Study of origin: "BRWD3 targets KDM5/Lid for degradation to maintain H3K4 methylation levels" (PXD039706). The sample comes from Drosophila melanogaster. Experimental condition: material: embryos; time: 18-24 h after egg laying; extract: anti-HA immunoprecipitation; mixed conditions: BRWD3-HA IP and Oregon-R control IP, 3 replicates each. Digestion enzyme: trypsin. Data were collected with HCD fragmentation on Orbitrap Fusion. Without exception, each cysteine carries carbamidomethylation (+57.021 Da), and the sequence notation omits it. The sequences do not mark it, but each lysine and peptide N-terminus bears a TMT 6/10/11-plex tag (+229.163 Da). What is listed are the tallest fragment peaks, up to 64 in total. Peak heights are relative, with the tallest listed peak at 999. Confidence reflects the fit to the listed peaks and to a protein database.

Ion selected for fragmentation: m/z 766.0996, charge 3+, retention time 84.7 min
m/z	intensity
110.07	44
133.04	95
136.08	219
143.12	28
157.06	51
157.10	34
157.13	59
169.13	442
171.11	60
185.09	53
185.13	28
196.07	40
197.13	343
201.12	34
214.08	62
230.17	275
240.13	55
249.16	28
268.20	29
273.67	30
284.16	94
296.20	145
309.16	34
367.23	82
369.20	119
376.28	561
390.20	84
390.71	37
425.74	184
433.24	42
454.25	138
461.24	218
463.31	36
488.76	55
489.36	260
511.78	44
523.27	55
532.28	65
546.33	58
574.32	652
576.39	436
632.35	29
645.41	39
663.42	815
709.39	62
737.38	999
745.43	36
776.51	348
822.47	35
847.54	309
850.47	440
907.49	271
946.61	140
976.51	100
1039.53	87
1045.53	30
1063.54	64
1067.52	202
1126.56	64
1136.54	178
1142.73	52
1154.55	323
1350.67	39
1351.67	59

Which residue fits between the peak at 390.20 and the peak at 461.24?
The observed gap, 71.04, agrees with the residue mass of alanine (A), 71.04.

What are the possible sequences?
CAIYIGCSPVVAISSLK, probability 0.99

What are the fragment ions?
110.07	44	?
133.04	95	Imm-C(cam)
136.08	219	Imm-Y
143.12	28	int(IG-CO)
157.06	51	?
157.10	34	int(SP-CO)
157.13	59	int(AI-CO)
169.13	442	int(PV-CO)
171.11	60	int(IG)
185.09	53	int(SP)
185.13	28	int(AI)
196.07	40	?
197.13	343	int(PV)
201.12	34	int(IS)
214.08	62	?
230.17	275	tag ion
240.13	55	?
249.16	28	?
268.20	29	?
273.67	30	?
284.16	94	int(SPV)
296.20	145	int(PVV)
309.16	34	?
367.23	82	int(PVVA)
369.20	119	?
376.28	561	y1+
390.20	84	b1+
390.71	37	?
425.74	184	?
433.24	42	a2+
454.25	138	?
461.24	218	b2+
463.31	36	?
488.76	55	?
489.36	260	y2+
511.78	44	?
523.27	55	?
532.28	65	?
546.33	58	a3+
574.32	652	b3+
576.39	436	y3+
632.35	29	?
645.41	39	y4-H2O+
663.42	815	y4+
709.39	62	a4+
737.38	999	b4+
745.43	36	?
776.51	348	y5+
822.47	35	a5+
847.54	309	y6+
850.47	440	b5+
907.49	271	b6+
946.61	140	y7+
976.51	100	?
1039.53	87	a7+
1045.53	30	?
1063.54	64	?
1067.52	202	b7+
1126.56	64	a8+
1136.54	178	b8-H2O+
1142.73	52	y9+
1154.55	323	b8+
1350.67	39	b10+
1351.67	59	b10+ iso1

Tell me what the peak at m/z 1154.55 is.
It is b8+ at m/z 1154.55: the first 8 residues (CAIYIGCS), charge 1+.

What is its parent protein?
Protein hu-li tai shao (hts, Q02645), residues 210 to 226.